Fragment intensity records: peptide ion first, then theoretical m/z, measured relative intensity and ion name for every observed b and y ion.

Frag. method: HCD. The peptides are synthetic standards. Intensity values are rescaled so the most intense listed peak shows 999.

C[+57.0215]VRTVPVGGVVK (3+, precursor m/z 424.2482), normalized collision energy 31
812.44;9(b7) 655.41;588(y7) 616.32;999(b5) 558.36;372(y6) 517.26;557(b4)
513.28;9(b10 2+) 506.32;29(y10 2+) 459.29;756(y5) 416.21;126(b3) 402.27;48(y4)
357.19;168(b6 2+) 345.25;39(y3) 328.21;468(y7 2+) 308.67;99(b5 2+) 260.11;14(b2)
259.13;180(b4 2+) 246.18;208(y2) 208.61;39(b3 2+) 173.13;16(y3 2+) 147.11;208(y1)

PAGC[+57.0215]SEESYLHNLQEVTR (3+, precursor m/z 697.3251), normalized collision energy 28
1094.45;102(b10) 996.96;667(y17 2+) 996.52;344(y8) 961.44;999(y16 2+) 932.93;219(y15 2+)
859.46;505(y7) 852.91;440(y14 2+) 809.40;134(y13 2+) 745.42;300(y6) 744.88;110(y12 2+)
729.82;78(b13 2+) 673.28;159(b12 2+) 636.84;90(y10 2+) 632.34;209(y5) 616.26;220(b11 2+)
498.76;316(y8 2+) 386.15;78(b4) 226.12;221(b3) 175.12;167(y1) 169.10;587(b2)

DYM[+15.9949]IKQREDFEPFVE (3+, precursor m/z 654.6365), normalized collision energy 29
1471.65;16(b11) 1195.54;21(b9) 907.92;67(b14 2+) 858.39;322(b13 2+) 795.37;129(b6)
784.86;280(b12 2+) 736.33;454(b11 2+) 671.81;62(b10 2+) 598.27;52(b9 2+) 539.22;46(b4)
491.25;44(y4) 426.13;274(b3) 279.10;52(b2) 247.13;426(y2) 148.06;999(y1)

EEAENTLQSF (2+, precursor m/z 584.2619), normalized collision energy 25
1002.44;50(b9) 915.41;115(b8) 838.39;22(y7) 787.35;119(b7) 709.35;16(y6)
674.26;230(b6) 595.31;14(y5) 573.22;42(b5) 494.26;33(y4) 459.17;31(b4)
381.18;162(y3) 330.13;44(b3) 259.09;75(b2) 253.12;999(y2) 166.09;644(y1)

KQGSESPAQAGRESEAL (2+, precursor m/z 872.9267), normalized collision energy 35
1616.75;21(y16) 1488.69;251(y15) 1431.67;65(y14) 1413.67;13(b14) 1344.64;129(y13)
1326.64;26(b13) 1215.60;520(y12) 1197.60;35(b12) 1128.56;999(y11) 1041.50;19(b11)
1031.51;132(y10) 984.47;55(b10) 960.47;165(y9) 913.44;78(b9) 832.42;386(y8)
808.88;57(y16 2+) 807.38;180(b16 2+) 785.38;87(b8) 771.86;234(b15 2+) 761.38;292(y7)
716.34;17(y14 2+) 714.34;19(b7) 707.34;69(b14 2+) 704.36;44(y6) 663.82;56(b13 2+)
617.29;225(b6) 608.30;15(y12 2+) 564.79;54(y11 2+) 548.26;12(y5) 530.26;149(b5)
401.21;63(b4) 332.18;12(y3) 314.18;73(b3) 257.16;203(b2) 203.14;43(y2)
132.10;34(y1)

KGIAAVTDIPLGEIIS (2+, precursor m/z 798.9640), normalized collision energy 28
1378.79;231(b14) 1265.71;578(b13) 1136.67;61(b12) 1079.65;137(b11) 1057.58;4(y10)
966.56;12(b10) 869.51;769(b9) 841.50;31(y8) 756.43;68(b8) 746.44;22(b15 2+)
728.42;168(y7) 689.90;192(b14 2+) 641.40;39(b7) 633.36;999(b13 2+) 631.37;7(y6)
568.84;246(b12 2+) 540.35;188(b6) 518.28;7(y5) 483.78;192(b10 2+) 461.26;6(y4)
441.28;50(b5) 435.26;33(b9 2+) 378.72;3(b8 2+) 370.24;19(b4) 332.22;35(y3)
299.21;15(b3) 219.13;196(y2) 186.12;2(b2)

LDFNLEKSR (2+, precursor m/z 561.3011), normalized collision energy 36
1008.51;617(y8) 893.48;821(y7) 746.42;999(y6) 632.37;963(y5) 603.31;29(b5)
519.29;998(y4) 504.76;328(y8 2+) 490.23;101(b4) 447.25;515(y7 2+) 390.25;522(y3)
376.19;83(b3) 373.71;247(y6 2+) 316.69;59(y5 2+) 262.15;243(y2) 229.12;579(b2)
175.12;219(y1)

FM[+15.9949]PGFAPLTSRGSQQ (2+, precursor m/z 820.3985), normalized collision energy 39
1345.69;558(y13) 1248.63;140(y12) 1191.61;105(y11) 1044.54;323(y10) 973.51;999(y9)
876.45;84(y8) 763.37;114(y7) 662.32;71(y6) 575.29;44(y5) 487.26;28(y9 2+)
449.19;26(b4) 419.19;8(y4) 295.11;174(b2) 147.08;56(y1)

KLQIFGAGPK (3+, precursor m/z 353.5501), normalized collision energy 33
687.42;70(b6) 576.31;235(y6) 483.33;293(b4) 429.25;999(y5) 372.22;217(y4)
370.24;407(b3) 301.19;665(y3) 244.17;550(y2) 242.19;184(b2) 186.62;29(y4 2+)
185.63;18(b3 2+) 147.11;688(y1)

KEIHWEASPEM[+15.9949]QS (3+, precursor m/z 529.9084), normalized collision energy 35
1207.57;52(b10) 981.48;395(b8) 894.45;121(b7) 823.41;84(b6) 694.37;123(b5)
677.81;44(b11 2+) 607.24;23(y5) 604.29;650(b10 2+) 539.77;356(b9 2+) 508.29;455(b4)
491.24;999(b8 2+) 447.73;200(b7 2+) 412.21;200(b6 2+) 381.14;59(y3) 371.23;87(b3)
347.69;79(b5 2+) 258.14;24(b2) 254.65;26(b4 2+) 234.11;203(y2) 106.05;187(y1)